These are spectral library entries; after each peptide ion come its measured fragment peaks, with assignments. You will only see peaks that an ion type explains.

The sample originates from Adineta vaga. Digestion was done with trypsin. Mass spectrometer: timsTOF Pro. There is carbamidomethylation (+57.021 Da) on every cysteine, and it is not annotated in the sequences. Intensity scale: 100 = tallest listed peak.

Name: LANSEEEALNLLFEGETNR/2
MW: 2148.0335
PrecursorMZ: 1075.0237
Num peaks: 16
390.2114 18 y3
576.2755 53 y5
616.2991 12 a6
626.2765 36 b6-18
644.2904 26 b6
705.3217 84 y6
756.3033 19 b7-17
773.3312 23 b7
844.3698 57 b8
852.3845 100 y7
957.4548 50 b9
965.4736 61 y8
1078.5558 40 y9
1184.5819 23 b11
1192.5997 59 y10
1305.6736 17 y11
How sure: secure, 99%